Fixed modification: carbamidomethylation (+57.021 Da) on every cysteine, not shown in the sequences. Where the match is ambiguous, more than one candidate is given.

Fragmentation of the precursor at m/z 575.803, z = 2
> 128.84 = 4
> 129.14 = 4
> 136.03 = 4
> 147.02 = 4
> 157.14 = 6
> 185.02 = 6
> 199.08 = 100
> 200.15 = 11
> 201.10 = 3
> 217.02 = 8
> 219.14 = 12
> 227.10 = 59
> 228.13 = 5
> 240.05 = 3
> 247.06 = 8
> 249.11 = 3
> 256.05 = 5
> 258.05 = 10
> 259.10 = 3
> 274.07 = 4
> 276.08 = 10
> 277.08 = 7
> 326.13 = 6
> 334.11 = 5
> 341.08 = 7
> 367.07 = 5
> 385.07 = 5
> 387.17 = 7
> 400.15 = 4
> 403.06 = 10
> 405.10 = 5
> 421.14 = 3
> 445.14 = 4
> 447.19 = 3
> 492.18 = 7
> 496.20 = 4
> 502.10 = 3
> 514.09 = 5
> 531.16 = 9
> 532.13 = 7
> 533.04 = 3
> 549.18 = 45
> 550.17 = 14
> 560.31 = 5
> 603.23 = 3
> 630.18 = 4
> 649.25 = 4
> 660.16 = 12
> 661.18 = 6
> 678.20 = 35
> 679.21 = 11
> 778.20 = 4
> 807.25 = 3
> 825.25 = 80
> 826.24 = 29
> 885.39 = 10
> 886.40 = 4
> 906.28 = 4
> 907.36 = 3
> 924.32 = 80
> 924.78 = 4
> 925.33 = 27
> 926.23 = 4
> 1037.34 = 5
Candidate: LIVFEGSEEK
Confidence: 0.99
Mods: none | Monoisotopic mass: 1149.5918 Da | Intensity explained: 68% | Bonds covered: 8 of 9 | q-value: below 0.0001 | Order taken from the database: none
Identified fragments: 147.02: y1, 276.08: y2, 405.10: y3, 492.18: y4, 549.18: y5, 678.20: y6, 825.25: y7, 924.32: y8, 227.10: b2, 326.13: b3, 258.05: y2-H2O, 387.17: y3-H2O, 531.16: y5-H2O, 660.16: y6-H2O, 807.25: y7-H2O, 906.28: y8-H2O, 199.08: a2, 550.17: y5 iso1, 679.21: y6 iso1, 826.24: y7 iso1

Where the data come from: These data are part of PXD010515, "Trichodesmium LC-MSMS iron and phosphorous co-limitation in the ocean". Species sampled: Trichodesmium erythraeum IMS101. Conditions of this sample: strain: IMS101. Peptides were generated by digestion with trypsin. Measured on Orbitrap Fusion. Fragments were measured at unit resolution, so match them within 0.5 m/z.